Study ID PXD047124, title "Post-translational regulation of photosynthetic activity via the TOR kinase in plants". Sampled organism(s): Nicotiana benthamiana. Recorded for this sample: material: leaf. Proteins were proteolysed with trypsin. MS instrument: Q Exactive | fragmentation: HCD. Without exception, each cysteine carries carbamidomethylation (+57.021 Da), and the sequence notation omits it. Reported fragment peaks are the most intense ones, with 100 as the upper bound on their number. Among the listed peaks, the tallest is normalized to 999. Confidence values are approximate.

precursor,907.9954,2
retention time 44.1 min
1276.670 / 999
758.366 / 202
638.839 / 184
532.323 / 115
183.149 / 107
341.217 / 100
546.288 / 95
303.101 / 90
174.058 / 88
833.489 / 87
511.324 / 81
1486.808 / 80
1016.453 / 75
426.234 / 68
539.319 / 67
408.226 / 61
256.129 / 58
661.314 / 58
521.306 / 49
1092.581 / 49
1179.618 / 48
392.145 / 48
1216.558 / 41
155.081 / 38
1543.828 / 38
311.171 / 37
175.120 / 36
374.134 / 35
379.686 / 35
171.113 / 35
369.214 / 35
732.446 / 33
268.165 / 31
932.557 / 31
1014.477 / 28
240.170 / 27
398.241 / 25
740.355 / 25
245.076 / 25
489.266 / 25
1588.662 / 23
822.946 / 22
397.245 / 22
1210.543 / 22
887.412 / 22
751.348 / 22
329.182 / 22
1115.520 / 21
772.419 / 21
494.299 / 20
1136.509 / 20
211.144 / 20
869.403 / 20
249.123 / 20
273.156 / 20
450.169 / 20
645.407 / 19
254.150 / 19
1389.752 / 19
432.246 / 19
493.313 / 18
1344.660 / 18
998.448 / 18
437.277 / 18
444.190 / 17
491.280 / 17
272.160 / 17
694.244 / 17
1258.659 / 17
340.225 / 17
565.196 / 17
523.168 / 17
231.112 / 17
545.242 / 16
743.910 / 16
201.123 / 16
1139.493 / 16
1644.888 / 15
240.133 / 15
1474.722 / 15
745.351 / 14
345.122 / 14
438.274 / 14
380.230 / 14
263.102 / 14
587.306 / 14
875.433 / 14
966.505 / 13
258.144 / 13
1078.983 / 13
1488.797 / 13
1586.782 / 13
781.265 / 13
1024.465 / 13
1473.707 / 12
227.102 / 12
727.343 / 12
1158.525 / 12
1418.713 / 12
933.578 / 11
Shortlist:
  GITGPIPSCVTSLPFLR | 0.99
Molecular formula: C82H135N21O23S | Theoretical neutral mass: 1813.9760 Da | Precursor error: +0.1 ppm | Explained intensity: 61% | Bonds covered: 13 of 16 | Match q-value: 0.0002
Labelled peaks: 155.081: int(GP), 171.113: b2+, 175.120: y1+, 183.149: int(PI-CO), 201.123: int(VT), 211.144: int(PI), 254.150: b3-H2O+, 256.129: int(TGP), 268.165: int(GPI), 272.160: b3+, 311.171: b4-H2O+, 329.182: b4+, 345.122: int(PSC), 369.214: int(ITGP), 398.241: a5+, 408.226: b5-H2O+, 426.234: b5+, 444.190: int(PSCV), 511.324: a6+, 521.306: b6-H2O+, 532.323: y4+, 539.319: b6+, 545.242: int(PSCVT), 638.839: y11++, 645.407: y5+, 732.446: y6+, 743.910: y13++, 772.419: y14++, 822.946: y15++, 833.489: y7+, 932.557: y8+, 1092.581: y9+, 1179.618: y10+, 1258.659: y11-H2O+, 1276.670: y11+, 1389.752: y12+, 1486.808: y13+, 1543.828: y14+, 1644.888: y15+